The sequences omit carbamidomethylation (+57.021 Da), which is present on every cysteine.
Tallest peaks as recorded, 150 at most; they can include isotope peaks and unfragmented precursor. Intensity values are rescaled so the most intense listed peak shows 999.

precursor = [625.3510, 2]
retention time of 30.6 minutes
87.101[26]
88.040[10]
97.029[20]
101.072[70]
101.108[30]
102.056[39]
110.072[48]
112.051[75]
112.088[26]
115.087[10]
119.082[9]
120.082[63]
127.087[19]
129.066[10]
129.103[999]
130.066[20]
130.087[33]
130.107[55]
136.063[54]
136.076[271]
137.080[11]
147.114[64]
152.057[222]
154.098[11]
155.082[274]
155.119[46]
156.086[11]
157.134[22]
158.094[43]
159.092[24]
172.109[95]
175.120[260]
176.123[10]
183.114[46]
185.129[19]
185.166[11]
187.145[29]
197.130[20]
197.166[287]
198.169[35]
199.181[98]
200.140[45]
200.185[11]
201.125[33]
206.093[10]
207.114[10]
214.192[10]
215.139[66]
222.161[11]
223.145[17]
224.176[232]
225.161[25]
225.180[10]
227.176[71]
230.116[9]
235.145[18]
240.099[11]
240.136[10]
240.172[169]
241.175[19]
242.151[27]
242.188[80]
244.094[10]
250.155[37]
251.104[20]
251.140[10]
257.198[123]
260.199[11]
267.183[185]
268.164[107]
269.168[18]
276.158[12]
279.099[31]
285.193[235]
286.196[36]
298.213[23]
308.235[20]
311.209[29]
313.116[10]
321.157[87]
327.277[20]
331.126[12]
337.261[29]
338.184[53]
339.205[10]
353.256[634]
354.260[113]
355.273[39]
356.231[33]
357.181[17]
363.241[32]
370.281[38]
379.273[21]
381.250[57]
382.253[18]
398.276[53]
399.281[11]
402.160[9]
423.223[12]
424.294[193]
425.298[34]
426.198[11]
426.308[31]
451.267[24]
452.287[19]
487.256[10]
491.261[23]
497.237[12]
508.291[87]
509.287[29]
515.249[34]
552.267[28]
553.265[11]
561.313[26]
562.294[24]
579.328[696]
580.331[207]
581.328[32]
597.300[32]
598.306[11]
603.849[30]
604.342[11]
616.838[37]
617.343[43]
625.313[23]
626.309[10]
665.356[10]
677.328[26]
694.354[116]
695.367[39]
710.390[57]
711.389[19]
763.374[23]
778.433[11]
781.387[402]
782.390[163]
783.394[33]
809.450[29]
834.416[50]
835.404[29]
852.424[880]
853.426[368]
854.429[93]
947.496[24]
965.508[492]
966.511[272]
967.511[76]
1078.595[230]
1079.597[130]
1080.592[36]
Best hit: [+43.0058]-KLLASDAGLYR
ID confidence: 0.99
Competing matches: n/a
Modified residues: carbamylation on the N-terminus
Precursor error: +3.8 ppm
Intensity explained: 56%
Cleavages seen: 10 of 10
Observed mass: 1248.687 Da
Interpreted peaks: 852.42 -> y8 | 579.33 -> y5 | 965.51 -> y9 | 781.39 -> y7 | 853.43 -> y8 13C | 966.51 -> y9 13C | 136.08 -> Y immonium | 175.12 -> y1 | 285.19 -> b2 | 1078.60 -> y10 | 580.33 -> y5 13C | 267.18 -> b2-18 | 782.39 -> y7 13C | 1079.60 -> y10 13C | 257.20 -> a2 | 694.35 -> y6 | 268.16 -> b2-17 | 199.18 -> LL-28 internal | 172.11 -> b1 | 854.43 -> y8 13C2 | 321.16 -> y2-17 | 508.29 -> y4 | 967.51 -> y9 13C2 | 227.18 -> LL internal | 101.07 -> AG-28 internal | 381.25 -> b3-17 | 398.28 -> b3 | 338.18 -> y2 | 834.42 -> y8-18 | 617.34 -> precursor-17^2 13C | 158.09 -> y1-17 | 370.28 -> a3 | 616.84 -> precursor-17^2 | 286.20 -> b2 13C | 1080.59 -> y10 13C2 | 783.39 -> y7 13C2 | 101.11 -> K immonium | 835.40 -> y8-17 | 242.15 -> AGL internal | 112.09 -> R-17 immonium | 677.33 -> y6-17 | 947.50 -> y9-18 | 451.27 -> y3 | 491.26 -> y4-17 | 763.37 -> y7-18 | 298.21 -> LLA internal | 157.13 -> LA-28 internal | 185.13 -> LA internal | 452.29 -> b4-17 | 269.17 -> b2-17 13C | 382.25 -> b3-17 13C | 357.18 -> DAGL internal | 331.13 -> SDAG internal | 399.28 -> b3 13C | 137.08 -> Y immonium 13C | 200.19 -> LL-28 internal 13C | 176.12 -> y1 13C | 244.09 -> DAG internal | 88.04 -> D immonium | 129.07 -> AG internal

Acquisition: This one is from Homo sapiens. Fragmentation mode: HCD.